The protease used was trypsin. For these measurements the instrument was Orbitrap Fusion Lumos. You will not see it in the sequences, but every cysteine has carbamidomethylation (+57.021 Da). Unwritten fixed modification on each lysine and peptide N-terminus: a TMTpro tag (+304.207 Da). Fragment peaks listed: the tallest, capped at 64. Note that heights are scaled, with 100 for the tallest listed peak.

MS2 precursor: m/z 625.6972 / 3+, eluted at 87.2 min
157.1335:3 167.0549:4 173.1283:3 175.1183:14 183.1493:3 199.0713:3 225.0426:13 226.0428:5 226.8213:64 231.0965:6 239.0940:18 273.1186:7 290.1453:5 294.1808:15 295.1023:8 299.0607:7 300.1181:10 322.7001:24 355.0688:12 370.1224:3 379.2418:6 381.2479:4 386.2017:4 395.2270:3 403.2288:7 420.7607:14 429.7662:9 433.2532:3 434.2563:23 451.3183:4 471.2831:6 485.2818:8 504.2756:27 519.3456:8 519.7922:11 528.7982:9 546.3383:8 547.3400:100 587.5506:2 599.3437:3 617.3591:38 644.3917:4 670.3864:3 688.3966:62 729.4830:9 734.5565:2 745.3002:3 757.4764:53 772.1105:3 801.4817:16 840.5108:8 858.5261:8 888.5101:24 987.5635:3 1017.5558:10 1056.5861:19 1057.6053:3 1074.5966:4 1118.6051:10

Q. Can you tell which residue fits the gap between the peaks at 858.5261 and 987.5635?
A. The residue matching the gap of 129.0374 is glutamate (E), residue mass 129.0426.

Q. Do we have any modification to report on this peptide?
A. Negative.

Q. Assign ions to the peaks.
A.
y1	175.12
int TE	231.10
y2-NH3	273.12
y2	290.15
y3-NH3	386.20
y3	403.23
b1	434.26
y4	504.28
a2	519.35
b2	547.34
y5-H2O	599.34
y5	617.36
b3	644.39
y6-H2O	670.39
y6	688.40
a4	729.48
b4	757.48
y7	801.48
b5-H2O	840.51
b5	858.53
y8	888.51
b6	987.56
y9	1017.56
b7-H2O	1056.59
b7	1074.60
y10	1118.61

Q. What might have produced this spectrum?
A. {"ELPLTESLALTIDR": "99%"}